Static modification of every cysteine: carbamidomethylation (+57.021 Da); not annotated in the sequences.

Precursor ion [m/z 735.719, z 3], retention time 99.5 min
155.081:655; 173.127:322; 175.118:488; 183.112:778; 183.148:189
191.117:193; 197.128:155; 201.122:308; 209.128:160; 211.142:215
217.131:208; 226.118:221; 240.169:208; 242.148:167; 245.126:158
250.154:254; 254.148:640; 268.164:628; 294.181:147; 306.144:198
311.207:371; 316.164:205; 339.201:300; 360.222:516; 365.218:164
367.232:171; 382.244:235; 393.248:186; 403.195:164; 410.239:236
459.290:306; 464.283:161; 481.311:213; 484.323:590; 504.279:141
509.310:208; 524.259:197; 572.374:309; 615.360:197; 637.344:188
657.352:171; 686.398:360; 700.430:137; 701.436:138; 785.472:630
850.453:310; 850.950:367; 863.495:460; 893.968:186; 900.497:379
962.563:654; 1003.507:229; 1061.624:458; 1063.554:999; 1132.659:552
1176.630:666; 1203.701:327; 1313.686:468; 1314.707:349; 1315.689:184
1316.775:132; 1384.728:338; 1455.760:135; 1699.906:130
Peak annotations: 1063.554 = y9; 183.112 = b2-H2O; 1176.630 = y10; 254.148 = b3-H2O; 785.472 = y7; 484.323 = y4; 175.118 = y1; 1313.686 = y11; 900.497 = y8; 850.950 = y15²⁺ isotope; 686.398 = y6; 1384.728 = y12; 173.127 = a2; 850.453 = y15²⁺; 201.122 = b2; 217.131 = int PF-CO; 316.164 = int PFA; 306.144 = int SAF; 615.360 = y5; 524.259 = int PFAAH; 637.344 = int PFAAHL; 893.968 = y16²⁺; 657.352 = y11²⁺; 403.195 = int AFSP; 245.126 = int PF; 197.128 = int PV; 1455.760 = y13; 1699.906 = y15
Peptide matches:
1. LSAFSPFAAHLYDVAMPVLR: 99%
PTMs: none; Calculated monoisotopic mass: 2204.1452 Da; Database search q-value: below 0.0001; Protein: histidine kinase (NITMOv2_2894, A0A0K2GEB0); Taxon: Nitrospira moscoviensis; Observed mass: 2204.135 Da
Probable second peptide in the scan: GPLAAVVYQLVGGVK (2+), giving 155.081 = b2; 268.164 = b3; 339.201 = b4; 360.222 = y4; 410.239 = b5; 459.290 = y5; 572.374 = y6; 700.430 = y7; 863.495 = y8; 962.563 = y9; 1061.624 = y10; 1203.701 = y12

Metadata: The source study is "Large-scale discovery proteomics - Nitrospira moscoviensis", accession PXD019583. Sample organism: Nitrospira moscoviensis. Enzymatic digestion was performed using trypsin. Tandem mass spectra were obtained on Q Exactive.